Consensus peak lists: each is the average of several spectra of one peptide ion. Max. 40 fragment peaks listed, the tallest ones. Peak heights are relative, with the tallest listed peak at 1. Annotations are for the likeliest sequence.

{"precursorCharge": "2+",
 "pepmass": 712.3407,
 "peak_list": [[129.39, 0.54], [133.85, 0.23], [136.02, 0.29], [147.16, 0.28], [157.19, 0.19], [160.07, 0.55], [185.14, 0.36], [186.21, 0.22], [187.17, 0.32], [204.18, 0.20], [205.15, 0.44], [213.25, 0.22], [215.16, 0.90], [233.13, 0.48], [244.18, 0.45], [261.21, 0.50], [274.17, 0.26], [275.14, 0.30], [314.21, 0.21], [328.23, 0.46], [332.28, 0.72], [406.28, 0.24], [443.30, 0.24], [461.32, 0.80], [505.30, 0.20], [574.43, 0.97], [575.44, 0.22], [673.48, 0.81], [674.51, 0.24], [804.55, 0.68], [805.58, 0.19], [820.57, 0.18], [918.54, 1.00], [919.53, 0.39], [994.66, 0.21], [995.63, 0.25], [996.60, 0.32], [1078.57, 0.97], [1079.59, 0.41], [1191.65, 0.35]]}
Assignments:
147.16 → y1
204.18 → y2
261.21 → y3
332.28 → y4
461.32 → y5
574.43 → y6
673.48 → y7
804.55 → y8
918.54 → y9
1078.57 → y10
1191.65 → y11
233.13 → b2
187.17 → y2-17
244.18 → y3-17
314.21 → y4-18
443.30 → y5-18
215.16 → b2-18
328.23 → b3-18
205.15 → a2
575.44 → y6 M+1
674.51 → y7 M+1
805.58 → y8 M+1
919.53 → y9 M+1
1079.59 → y10 M+1
Shortlist:
1. MTLC(+57.02)NMVIEAGGK (99%)
Molecular formula: C58H102N16O19S3 | Calculated monoisotopic mass: 1422.6669 Da | Intensity explained: 73% | Residues the ladder does not order: M1-T2

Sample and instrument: The sample under study is from Zea mays. The data were collected using HCD fragmentation. Fragments were measured at unit resolution, so match them within 0.5 m/z.